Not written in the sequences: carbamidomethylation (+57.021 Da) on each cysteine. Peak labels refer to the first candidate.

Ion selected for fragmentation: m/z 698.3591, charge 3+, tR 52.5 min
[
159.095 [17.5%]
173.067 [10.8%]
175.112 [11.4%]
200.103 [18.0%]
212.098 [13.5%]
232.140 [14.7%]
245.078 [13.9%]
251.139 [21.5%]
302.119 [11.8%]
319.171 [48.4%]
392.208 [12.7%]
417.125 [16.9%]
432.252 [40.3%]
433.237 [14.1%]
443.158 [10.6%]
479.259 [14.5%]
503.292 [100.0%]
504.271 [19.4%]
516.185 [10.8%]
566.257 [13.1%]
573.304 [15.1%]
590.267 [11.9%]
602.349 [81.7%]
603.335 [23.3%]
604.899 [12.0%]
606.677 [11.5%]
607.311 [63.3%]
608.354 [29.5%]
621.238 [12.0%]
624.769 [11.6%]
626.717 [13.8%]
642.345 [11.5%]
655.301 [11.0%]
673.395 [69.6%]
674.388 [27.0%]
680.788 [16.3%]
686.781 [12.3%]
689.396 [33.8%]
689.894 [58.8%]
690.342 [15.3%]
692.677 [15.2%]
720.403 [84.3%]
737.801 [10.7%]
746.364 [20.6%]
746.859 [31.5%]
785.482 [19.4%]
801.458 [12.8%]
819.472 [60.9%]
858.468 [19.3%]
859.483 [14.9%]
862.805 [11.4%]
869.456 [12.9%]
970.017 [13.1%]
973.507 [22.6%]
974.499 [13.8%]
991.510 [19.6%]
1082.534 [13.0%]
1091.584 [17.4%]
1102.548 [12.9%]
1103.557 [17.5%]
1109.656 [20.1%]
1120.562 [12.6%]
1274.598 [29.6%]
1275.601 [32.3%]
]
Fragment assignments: 232.14 = y2+ | 319.17 = y3+ | 432.25 = y4+ | 503.29 = y5+ | 673.40 = y7+ | 801.46 = y8+ | 858.47 = y9+ | 973.51 = y10+ | 1102.55 = y11+ | 1274.60 = y13+ | 479.26 = b4+ | 607.31 = b5+ | 720.40 = b6+ | 819.47 = b7+ | 991.51 = b9+ | 1120.56 = b10+ | 746.36 = b14++ | 974.50 = b9-NH3+ | 1275.60 = b12-NH3+ | 692.68 = p-NH3+++ | 200.10 = internal-QA | 245.08 = internal-DE | 417.13 = internal-GDED | 746.86 = b14++ 13C | 1103.56 = y11+ 13C
Rank 1: HIEVQIVGDEDGQAVALSGR
How sure: 99%
Mods: none
Elemental formula: C88H145N27O32
Monoisotopic mass: 2092.0549 Da
Error: +0.3 ppm
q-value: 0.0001
Residues whose order the peaks leave open: H1-V4, G8-D9, G19-R20

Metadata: The sample analysed here came from Toxoplasma gondii ME49. Conditions of this sample: extract: streptavidin enrichment of biotinylated proteins, in-gel tryptic digest. Proteins were proteolysed with trypsin.